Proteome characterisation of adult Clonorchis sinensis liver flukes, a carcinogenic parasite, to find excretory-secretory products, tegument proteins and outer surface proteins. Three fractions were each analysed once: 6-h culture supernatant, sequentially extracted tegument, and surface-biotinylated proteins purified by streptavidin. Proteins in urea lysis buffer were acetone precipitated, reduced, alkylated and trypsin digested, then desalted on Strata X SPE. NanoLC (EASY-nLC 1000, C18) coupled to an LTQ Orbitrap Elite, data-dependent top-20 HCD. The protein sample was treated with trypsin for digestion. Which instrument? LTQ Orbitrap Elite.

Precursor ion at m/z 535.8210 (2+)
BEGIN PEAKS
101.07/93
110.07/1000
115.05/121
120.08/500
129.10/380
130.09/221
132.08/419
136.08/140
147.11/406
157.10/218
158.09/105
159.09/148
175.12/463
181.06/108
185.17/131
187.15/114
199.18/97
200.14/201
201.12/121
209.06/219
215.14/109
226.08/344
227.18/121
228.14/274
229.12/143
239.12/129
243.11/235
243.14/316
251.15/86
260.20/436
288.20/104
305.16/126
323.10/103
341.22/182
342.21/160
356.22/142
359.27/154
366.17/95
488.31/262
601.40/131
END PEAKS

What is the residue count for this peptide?
The peptide is 9 residues long.

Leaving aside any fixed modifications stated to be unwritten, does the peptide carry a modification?
No modifications to list.

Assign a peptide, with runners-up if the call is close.
NQNLIEVLK
Confidence: 99%

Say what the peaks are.
ion	m/z
imm Q	101.07
y1-H2O+	129.10
y1-NH3+	130.09
y1+	147.11
b2-NH3+	226.08
b2+	243.11
y2+	260.20
internal-NLI	341.22
internal-IEV	342.21
internal-LIE	356.22
y3+	359.27
y4+	488.31
y5+	601.40

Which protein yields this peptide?
coproporphyrinogen oxidase (CSKR_201029, A0A8T1MJZ3, Clonorchis sinensis), residues 380 to 388; the same sequence is also encoded elsewhere (other genes: 1).

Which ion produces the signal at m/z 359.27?
Peak at m/z 359.27, assigned y3+: the last 3 residues (VLK), charge 1+.

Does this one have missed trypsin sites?
None were missed.

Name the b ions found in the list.
b2.